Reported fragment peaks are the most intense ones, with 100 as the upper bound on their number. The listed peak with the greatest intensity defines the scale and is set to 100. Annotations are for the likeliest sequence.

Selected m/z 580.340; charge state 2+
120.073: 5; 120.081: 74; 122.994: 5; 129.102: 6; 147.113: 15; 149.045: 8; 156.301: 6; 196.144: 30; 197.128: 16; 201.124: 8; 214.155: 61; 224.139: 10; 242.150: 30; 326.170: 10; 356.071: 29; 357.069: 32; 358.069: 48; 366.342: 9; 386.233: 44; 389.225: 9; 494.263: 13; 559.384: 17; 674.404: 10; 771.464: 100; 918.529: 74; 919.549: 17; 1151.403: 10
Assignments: 771.46 -> y7, 120.08 -> Imm-F, 918.53 -> y8, 214.16 -> a2, 386.23 -> y7^2, 242.15 -> b2, 559.38 -> y5, 147.11 -> y1, 224.14 -> b2-H2O, 326.17 -> int PDL, 674.40 -> y6, 389.23 -> b3, 201.12 -> int LS, 129.10 -> y1-H2O
Top candidate: QIFPDLSVIK
Assignment confidence: very strong
Elemental formula: C55H90N12O15
Monoisotopic mass: 1158.6649 Da
Bonds covered: 5 of 9
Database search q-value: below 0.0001
Source protein: Zinc finger protein 91-like isoform X1 (LOC113493552, A0A7E5VGE1)
Organism: Trichoplusia ni
Observed mass: 1158.665 Da
Residues whose order the peaks leave open: Q1-I2, L6-I9

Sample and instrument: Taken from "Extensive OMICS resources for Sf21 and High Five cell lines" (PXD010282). Species in the dataset: Spodoptera frugiperda and Trichoplusia ni. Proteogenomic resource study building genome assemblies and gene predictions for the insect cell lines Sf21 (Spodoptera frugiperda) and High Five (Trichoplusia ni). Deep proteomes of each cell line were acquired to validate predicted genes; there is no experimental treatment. Sample details: strain: High Five; material: cells; extract: tryptic peptides, high pH reversed-phase prefractionated; method: MaxQuant Andromeda peak list, HCD FTMS. Protease used: trypsin. These are deconvoluted peaks, so an ion of higher charge, the precursor included, can appear at its 1+ m/z.